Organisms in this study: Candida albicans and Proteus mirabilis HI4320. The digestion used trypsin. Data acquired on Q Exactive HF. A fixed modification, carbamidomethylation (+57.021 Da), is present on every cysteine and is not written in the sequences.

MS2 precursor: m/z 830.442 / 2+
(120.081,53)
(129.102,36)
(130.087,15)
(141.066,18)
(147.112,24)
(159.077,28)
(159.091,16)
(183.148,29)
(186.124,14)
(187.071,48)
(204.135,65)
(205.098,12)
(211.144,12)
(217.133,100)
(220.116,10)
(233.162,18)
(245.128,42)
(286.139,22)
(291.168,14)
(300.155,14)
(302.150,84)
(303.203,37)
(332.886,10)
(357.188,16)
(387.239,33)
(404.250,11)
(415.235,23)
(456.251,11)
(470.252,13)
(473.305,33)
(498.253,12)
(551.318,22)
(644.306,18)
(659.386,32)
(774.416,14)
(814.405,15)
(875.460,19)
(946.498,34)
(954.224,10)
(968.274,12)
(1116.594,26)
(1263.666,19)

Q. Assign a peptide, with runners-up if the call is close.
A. GELPFGLATDWGLVGK
Estimated confidence: almost certain, 99%
Lower-ranked matches: nothing close

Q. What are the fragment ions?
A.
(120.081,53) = imm. F
(129.102,36) = y1-H2O
(130.087,15) = y1-NH3
(141.066,18) = ?
(147.112,24) = y1
(159.077,28) = a2
(159.091,16) = imm. W
(183.148,29) = int(LP-CO)
(186.124,14) = y2-H2O
(187.071,48) = b2
(204.135,65) = y2
(205.098,12) = int(FG)
(211.144,12) = int(LP)
(217.133,100) = int(PF-CO)
(220.116,10) = ?
(233.162,18) = ?
(245.128,42) = int(PF)
(286.139,22) = ?
(291.168,14) = ?
(300.155,14) = b3
(302.150,84) = int(PFG)
(303.203,37) = y3
(332.886,10) = ?
(357.188,16) = int(WGL)
(387.239,33) = ?
(404.250,11) = ?
(415.235,23) = int(LPFG)
(456.251,11) = ?
(470.252,13) = ?
(473.305,33) = y5
(498.253,12) = ?
(551.318,22) = ?
(644.306,18) = ?
(659.386,32) = y6
(774.416,14) = y7
(814.405,15) = ?
(875.460,19) = y8
(946.498,34) = y9
(954.224,10) = ?
(968.274,12) = ?
(1116.594,26) = y11
(1263.666,19) = y12